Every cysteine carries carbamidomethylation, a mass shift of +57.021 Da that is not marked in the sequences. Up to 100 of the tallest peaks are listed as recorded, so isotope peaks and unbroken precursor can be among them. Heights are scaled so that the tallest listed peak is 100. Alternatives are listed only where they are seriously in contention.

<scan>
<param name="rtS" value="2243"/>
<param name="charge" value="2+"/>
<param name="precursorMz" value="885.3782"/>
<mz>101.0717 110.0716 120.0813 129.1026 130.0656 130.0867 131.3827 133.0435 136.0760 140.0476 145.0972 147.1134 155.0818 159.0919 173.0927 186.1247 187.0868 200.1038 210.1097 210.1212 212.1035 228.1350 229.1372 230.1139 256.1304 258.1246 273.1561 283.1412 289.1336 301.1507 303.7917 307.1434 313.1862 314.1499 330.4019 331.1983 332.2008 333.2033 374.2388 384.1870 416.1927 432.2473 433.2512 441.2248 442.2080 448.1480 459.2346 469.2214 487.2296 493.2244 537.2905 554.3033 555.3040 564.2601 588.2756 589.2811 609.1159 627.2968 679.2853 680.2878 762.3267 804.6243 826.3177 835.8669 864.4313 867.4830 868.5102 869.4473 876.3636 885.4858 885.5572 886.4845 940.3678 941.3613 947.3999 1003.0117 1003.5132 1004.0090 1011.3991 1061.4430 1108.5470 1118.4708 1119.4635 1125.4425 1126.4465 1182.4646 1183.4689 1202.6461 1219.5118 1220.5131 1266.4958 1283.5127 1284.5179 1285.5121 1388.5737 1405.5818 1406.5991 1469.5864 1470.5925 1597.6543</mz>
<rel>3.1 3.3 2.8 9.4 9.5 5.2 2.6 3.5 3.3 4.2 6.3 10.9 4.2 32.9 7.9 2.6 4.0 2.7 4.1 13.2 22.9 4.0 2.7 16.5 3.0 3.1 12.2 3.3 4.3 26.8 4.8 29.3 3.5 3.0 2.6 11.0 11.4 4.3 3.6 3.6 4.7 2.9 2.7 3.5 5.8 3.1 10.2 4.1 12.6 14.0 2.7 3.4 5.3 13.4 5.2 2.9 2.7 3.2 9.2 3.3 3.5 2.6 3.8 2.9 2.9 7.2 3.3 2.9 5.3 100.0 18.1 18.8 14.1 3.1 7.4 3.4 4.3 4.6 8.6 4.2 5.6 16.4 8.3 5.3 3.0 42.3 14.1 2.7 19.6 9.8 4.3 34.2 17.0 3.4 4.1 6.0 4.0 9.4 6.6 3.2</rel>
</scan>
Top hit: ATGAWTGNANM(ox)DAWCK - 0.99
Modified residues: oxidation on M11 | Elemental formula: C74H108N22O25S2 | Cleavages seen: 14 of 15 | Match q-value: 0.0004 | Protein match: Acidic mammalian chitinase-like (LOC116305530, A0A6P8IZG9) | Position in protein: 726-741 | Order taken from the database: A1-T2
Marked peaks: 147.11: y1, 307.14: y2, 493.22: y3, 564.26: y4, 679.29: y5, 826.32: y6, 940.37: y7, 1011.40: y8, 1125.44: y9, 1182.46: y10, 1283.51: y11, 1469.59: y12, 1597.65: y14, 173.09: b2, 230.11: b3, 301.15: b4, 487.23: b5, 588.28: b6, 129.10: y1-H2O, 130.09: y1-NH3, 289.13: y2-H2O, 762.33: y6-CH4SO, 947.40: y8-CH4SO, 1061.44: y9-CH4SO, 1118.47: y10-CH4SO, 1219.51: y11-CH4SO, 1266.50: y11-NH3, 155.08: b2-H2O, 212.10: b3-H2O, 283.14: b4-H2O, 469.22: b5-H2O, 627.30: b7-H2O, 145.10: a2, 273.16: a4, 459.23: a5, 876.36: p-H2O++, 258.12: internal AW, 416.19: internal TGAW, 448.15: internal ANM(ox)D, 133.04: imm C(cam), 159.09: imm W, 589.28: b6 M+1, 680.29: y5 M+1, 1126.45: y9 M+1, 1183.47: y10 M+1, 1220.51: y11-CH4SO M+1, 1284.52: y11 M+1, 1285.51: y11 M+2, 1470.59: y12 M+1

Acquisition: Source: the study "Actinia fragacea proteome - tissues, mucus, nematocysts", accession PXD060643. This one is from Actinia fragacea. Recorded for this sample: extract: SDT buffer protein extract, trypsin digest. Protein cleavage by trypsin. Precursors were fragmented using HCD; instrument: Q Exactive HF.